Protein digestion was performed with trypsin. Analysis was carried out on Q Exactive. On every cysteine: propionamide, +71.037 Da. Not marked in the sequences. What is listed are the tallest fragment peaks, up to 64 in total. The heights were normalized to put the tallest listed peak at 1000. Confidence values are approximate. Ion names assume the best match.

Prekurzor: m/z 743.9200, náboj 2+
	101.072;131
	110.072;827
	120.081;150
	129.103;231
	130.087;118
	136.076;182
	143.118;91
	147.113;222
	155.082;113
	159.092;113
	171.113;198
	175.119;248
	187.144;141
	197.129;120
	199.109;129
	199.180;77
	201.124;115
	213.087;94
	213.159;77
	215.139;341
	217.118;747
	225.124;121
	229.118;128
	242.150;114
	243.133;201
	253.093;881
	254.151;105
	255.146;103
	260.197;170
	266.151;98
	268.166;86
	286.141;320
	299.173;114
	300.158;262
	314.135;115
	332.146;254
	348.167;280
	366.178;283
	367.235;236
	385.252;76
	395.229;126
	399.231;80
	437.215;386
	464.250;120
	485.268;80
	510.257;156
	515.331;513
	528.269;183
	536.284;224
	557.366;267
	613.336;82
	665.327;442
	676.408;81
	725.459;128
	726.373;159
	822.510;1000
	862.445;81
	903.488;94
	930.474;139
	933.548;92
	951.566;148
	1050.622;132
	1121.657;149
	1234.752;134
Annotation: y1 +K = 147.113 | y2 +L = 260.197 | y5 +PTV = 557.366 | y7 +PA = 725.459 | y8 +P = 822.510 | y10 +VE = 1050.622 | y11 +A = 1121.657 | y12 +L = 1234.752 | b2 +HD = 253.093 | b3 +L = 366.178 | b4 +A = 437.215 | b5 +V = 536.284 | b6 +E = 665.327 | b9 +PPA = 930.474 | y1-H2O = 129.103 | y1-NH3 = 130.087 | y9-H2O = 933.548 | b3-H2O = 348.167 | AV-CO internal = 143.118 | AV internal = 171.113 | PT internal = 199.109 | TV internal = 201.124 | VL internal = 213.159 | DL internal = 229.118 | PPA internal = 266.151 | DLA internal = 300.158 | PPAPT internal = 464.250 | H immonium = 110.072
Best candidate: HDLAVEPPAPTVLK
Est. probability: 99%
Molecular formula: C68H111N17O20 | Calculated monoisotopic mass: 1485.8191 Da | Precursor error: +4.2 ppm | Intensity explained: 55% | Bond coverage: 9 of 13 | Neutral mass: 1485.825 Da